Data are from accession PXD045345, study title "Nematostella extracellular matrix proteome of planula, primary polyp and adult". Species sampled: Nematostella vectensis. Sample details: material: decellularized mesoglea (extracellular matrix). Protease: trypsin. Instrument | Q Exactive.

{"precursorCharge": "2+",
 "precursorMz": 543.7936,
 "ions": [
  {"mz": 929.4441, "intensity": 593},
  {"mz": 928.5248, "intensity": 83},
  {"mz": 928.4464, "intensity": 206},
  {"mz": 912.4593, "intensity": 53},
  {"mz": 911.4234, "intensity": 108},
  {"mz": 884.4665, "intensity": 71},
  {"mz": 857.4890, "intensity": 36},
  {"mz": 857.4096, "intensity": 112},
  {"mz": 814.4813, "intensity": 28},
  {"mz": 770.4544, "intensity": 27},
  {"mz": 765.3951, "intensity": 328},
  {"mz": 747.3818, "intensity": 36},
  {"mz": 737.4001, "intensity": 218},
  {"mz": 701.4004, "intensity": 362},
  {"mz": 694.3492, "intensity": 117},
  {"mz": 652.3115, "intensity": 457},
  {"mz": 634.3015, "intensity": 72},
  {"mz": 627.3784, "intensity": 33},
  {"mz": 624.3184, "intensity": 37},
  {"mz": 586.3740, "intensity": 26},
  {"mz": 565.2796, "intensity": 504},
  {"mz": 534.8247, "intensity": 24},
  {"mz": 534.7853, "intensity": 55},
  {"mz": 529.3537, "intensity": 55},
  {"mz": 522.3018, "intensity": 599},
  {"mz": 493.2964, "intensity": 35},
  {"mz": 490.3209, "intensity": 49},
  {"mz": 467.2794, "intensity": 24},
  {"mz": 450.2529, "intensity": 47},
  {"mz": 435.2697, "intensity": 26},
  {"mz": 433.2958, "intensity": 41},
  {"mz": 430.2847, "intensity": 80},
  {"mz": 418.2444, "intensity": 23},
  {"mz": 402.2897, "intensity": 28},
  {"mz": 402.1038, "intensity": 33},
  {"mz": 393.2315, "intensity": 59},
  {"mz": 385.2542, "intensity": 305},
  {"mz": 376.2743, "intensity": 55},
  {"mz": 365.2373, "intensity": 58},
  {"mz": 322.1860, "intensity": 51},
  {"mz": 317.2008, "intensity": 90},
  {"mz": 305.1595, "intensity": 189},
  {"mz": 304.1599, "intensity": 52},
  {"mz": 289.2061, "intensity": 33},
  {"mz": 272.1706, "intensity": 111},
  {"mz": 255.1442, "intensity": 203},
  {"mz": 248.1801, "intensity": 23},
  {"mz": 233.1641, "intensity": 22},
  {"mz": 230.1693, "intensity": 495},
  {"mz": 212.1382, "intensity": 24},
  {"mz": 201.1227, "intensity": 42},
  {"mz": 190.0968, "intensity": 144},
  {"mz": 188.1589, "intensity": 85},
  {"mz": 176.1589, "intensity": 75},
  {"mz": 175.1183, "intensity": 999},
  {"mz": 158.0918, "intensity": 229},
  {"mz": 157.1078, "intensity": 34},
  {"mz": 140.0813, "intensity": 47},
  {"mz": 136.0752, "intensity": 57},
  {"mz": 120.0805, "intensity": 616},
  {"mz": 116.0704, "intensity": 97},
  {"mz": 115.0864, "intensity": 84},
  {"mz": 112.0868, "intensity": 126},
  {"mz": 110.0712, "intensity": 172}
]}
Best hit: (tmt)-YGDSLFR
How sure: near certain
Elemental formula: C47[13C]4H76N11[15N]O14; Calculated monoisotopic mass: 1085.5708 Da; Backbone bonds with an ion: 6 of 6; Source protein: Nucleolar GTP-binding protein 1 (NEMVEDRAFT_v1g228024, A7RHM9); Location: 119-125; Order taken from the database: none
Interpreted peaks:
* 112.0868 = immonium R-17
* 120.0805 = immonium F
* 136.0752 = immonium Y
* 157.1078 = y(1)-18
* 158.0918 = y(1)-17
* 175.1183 = y(1)
* 201.1227 = internal SL
* 230.1693 = whole tag
* 305.1595 = y(2)-17
* 322.1860 = y(2)
* 365.2373 = a(1)
* 393.2315 = b(1)
* 418.2444 = y(3)-17
* 435.2697 = y(3)
* 450.2529 = b(2)
* 522.3018 = y(4)
* 534.7853 = prec-18^2
* 565.2796 = b(3)
* 624.3184 = a(4)
* 634.3015 = b(4)-18
* 652.3115 = b(4)
* 694.3492 = y(6)
* 737.4001 = a(5)
* 747.3818 = b(5)-18
* 765.3951 = b(5)
* 884.4665 = a(6)
* 912.4593 = b(6)